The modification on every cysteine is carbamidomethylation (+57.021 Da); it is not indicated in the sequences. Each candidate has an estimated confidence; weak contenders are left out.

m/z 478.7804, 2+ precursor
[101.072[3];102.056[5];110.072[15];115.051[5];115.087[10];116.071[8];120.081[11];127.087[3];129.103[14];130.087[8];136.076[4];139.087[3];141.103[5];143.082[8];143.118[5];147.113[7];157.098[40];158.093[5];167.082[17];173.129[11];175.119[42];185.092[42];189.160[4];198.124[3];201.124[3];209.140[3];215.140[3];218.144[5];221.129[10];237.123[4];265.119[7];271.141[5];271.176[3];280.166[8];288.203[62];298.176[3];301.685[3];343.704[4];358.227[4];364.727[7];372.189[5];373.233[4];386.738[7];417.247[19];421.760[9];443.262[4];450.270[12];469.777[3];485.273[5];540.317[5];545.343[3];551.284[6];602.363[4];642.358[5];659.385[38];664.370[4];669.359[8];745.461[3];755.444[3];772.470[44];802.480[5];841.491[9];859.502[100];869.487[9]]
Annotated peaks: y1 = 175.119, y2 = 288.203, y3 = 417.247, y4 = 659.385, y5 = 772.470, y5²⁺ = 386.738, y6 = 859.502, b2 = 185.092, b3 = 298.176, b4 = 540.317, b5 = 669.359, y1-NH3 = 158.093, y2-NH3 = 271.176, y4-NH3 = 642.358, y5-NH3 = 755.444, y6-H2O = 841.491, b2-H2O = 167.082, b3-H2O = 280.166, a2 = 157.098, parent-H2O²⁺ = 469.777, internal SL-CO = 173.129, internal SL = 201.124, internal K[+114.0429]E = 372.189, internal SLK[+114.0429] = 443.262, internal LK[+114.0429]E = 485.273, imm. E = 102.056
Possible identities:
#1 PSLK[+114.0429]EIR [0.50]
#2 PSLK[+114.0429]ELR [0.50]
Leucine and isoleucine cannot be told apart here.

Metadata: The sample was obtained from Homo sapiens. Experimental condition: strain: U2OS; material: cells; treatment: MG132 (proteasome inhibitor); dose: 10 µM; time: 4 h; medium: DMEM with 10% fetal bovine serum; extract: diGly (K-ε-GG) antibody enrichment; fraction: pool P2. Peptides were generated by digestion with trypsin. Peptides were fragmented with HCD and the spectra were recorded on Q Exactive.